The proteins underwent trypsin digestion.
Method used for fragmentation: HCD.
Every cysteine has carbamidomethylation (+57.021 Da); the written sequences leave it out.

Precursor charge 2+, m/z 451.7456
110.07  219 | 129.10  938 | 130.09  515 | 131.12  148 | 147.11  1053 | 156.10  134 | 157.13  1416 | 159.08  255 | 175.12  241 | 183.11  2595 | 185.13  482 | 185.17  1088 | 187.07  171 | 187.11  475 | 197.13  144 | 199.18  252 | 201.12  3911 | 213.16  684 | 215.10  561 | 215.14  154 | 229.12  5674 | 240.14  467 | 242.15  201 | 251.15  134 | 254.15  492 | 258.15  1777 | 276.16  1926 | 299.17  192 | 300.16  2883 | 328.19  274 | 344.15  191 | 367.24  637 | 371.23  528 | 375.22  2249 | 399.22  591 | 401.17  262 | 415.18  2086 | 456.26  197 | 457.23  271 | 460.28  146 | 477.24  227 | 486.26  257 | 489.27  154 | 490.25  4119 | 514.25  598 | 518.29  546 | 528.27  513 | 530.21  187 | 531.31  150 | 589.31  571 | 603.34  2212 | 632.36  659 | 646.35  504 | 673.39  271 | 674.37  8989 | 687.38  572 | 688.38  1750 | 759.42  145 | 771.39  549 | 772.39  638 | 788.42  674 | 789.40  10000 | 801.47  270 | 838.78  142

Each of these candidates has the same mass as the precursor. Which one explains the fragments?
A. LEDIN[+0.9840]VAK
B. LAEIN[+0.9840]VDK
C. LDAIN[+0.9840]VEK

LDAIN[+0.9840]VEK, option C. For the b and y ions, the match counts are 2 for A, 4 for B and 10 for C.

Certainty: 0.99
What each peak is:
| m/z | ion |
|---|---|
| 129.10 | y1-H2O |
| 130.09 | y1-NH3 |
| 147.11 | y1 |
| 157.13 | int AI-CO |
| 159.08 | int DA-CO |
| 185.13 | int AI |
| 187.07 | int DA |
| 187.11 | int N[+0.9840]V-CO |
| 201.12 | a2 |
| 215.10 | int N[+0.9840]V |
| 229.12 | b2 |
| 258.15 | y2-H2O |
| 276.16 | y2 |
| 300.16 | b3 |
| 328.19 | int IN[+0.9840]V |
| 344.15 | int N[+0.9840]VE |
| 375.22 | y3 |
| 399.22 | int AIN[+0.9840]V |
| 415.18 | int DAIN[+0.9840] |
| 457.23 | int IN[+0.9840]VE |
| 490.25 | y4 |
| 528.27 | b5 |
| 603.34 | y5 |
| 674.37 | y6 |
| 771.39 | y7-H2O |
| 789.40 | y7 |